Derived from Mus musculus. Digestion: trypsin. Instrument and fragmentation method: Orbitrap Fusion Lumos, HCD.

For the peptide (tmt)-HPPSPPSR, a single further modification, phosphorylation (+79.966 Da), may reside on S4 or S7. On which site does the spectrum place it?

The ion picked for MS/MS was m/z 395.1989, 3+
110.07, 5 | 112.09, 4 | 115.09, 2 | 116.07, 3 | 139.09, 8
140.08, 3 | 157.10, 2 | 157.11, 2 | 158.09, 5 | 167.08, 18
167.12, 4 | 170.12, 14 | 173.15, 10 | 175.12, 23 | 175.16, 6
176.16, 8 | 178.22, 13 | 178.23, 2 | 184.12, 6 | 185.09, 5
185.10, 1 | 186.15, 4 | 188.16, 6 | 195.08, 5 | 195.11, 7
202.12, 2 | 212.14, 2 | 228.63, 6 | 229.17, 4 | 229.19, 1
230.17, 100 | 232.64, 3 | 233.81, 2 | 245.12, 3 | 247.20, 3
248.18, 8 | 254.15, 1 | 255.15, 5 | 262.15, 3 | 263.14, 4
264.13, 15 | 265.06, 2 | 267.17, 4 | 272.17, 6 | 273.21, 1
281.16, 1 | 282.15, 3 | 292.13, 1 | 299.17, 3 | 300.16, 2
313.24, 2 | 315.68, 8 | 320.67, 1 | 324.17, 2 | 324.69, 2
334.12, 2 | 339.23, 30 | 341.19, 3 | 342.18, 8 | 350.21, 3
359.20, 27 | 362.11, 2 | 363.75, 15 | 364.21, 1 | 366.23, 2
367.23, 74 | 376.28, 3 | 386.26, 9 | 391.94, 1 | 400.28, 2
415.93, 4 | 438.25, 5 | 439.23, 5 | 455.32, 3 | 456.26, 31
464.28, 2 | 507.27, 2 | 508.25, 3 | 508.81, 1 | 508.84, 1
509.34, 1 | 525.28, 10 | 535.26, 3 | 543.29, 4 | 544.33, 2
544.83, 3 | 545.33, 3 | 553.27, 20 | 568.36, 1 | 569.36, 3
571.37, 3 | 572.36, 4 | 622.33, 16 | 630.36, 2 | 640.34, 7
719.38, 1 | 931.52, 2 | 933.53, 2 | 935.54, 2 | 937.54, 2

The residue carrying it is S4: (tmt)-HPPS(ph)PPSR. y4++ at 228.63, y2 at 262.15 and y3 at 359.20: consistent with S4, not with S7.

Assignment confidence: 99%
Peak annotations: 175.12 (y1), 262.15 (y2), 359.20 (y3), 456.26 (y4), 228.63 (y4++), 367.23 (b1), 184.12 (b1++), 464.28 (b2), 232.64 (b2++), 157.11 (y1-H2O), 158.09 (y1-NH3), 245.12 (y2-NH3), 341.19 (y3-H2O), 342.18 (y3-NH3), 438.25 (y4-H2O), 439.23 (y4-NH3), 525.28 (y5-H3PO4), 263.14 (y5-H3PO4++), 622.33 (y6-H3PO4), 719.38 (y7-H3PO4), 630.36 (b4-H3PO4), 315.68 (b4-H3PO4++), 364.21 (b5-H3PO4++), 339.23 (a1), 157.10 (int. PS-CO), 167.08 (int. PS-H2O), 167.12 (int. PP-CO), 185.09 (int. PS), 195.11 (int. PP), 264.13 (int. PPS-H2O), 265.06 (int. PS(ph)), 282.15 (int. PPS), 362.11 (int. PPS(ph)), 110.07 (imm H), 112.09 (imm R-NH3), 230.17 (whole tag)